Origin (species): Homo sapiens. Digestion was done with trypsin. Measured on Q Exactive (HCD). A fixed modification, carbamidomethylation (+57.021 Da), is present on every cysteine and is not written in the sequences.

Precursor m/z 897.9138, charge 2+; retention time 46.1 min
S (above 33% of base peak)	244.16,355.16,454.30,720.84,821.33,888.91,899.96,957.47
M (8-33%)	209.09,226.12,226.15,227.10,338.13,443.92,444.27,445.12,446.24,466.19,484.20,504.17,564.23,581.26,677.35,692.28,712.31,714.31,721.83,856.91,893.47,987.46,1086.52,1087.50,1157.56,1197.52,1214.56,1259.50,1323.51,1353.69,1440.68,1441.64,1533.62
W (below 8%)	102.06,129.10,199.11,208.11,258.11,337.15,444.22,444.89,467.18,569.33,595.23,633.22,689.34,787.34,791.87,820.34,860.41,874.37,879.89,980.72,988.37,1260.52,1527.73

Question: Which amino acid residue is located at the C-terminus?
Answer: K = lysine.

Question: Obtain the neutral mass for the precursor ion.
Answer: 1793.813 Da, where the mass equals 2 times (m/z − 1.00728).

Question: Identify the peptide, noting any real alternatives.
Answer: QPEPEQEPGM[+15.9949]SDPLPK (highly likely)

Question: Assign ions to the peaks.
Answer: 244.16 -> y2 | 454.30 -> y4 | 569.33 -> y5 | 860.41 -> y8 | 957.47 -> y9 | 1086.52 -> y10 | 1214.56 -> y11 | 720.84 -> y13^2+ | 226.12 -> b2 | 355.16 -> b3 | 581.26 -> b5 | 129.10 -> y1-H2O | 226.15 -> y2-H2O | 893.47 -> y9-CH4SO | 208.11 -> b2-H2O | 209.09 -> b2-NH3 | 337.15 -> b3-H2O | 338.13 -> b3-NH3 | 564.23 -> b5-NH3 | 820.34 -> b7-H2O | 821.33 -> b7-NH3 | 1323.51 -> b12-H2O | 888.91 -> precursor-H2O^2+ | 199.11 -> PE-CO internal | 227.10 -> PE internal | 258.11 -> EQ internal | 484.20 -> EPEQ internal | 504.17 -> PGM[+15.9949]SD internal | 102.06 -> imm(E)

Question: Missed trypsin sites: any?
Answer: No site was missed.

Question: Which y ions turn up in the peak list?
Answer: y2, y4, y5, y8, y9, y10, y11 and y13.

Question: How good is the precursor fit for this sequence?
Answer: Error in ppm: -0.6 (calculated m/z 897.9144).

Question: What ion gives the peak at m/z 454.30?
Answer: The ion y4 gives the peak at m/z 454.30; it corresponds to the last 4 residues (PLPK), charge 1+.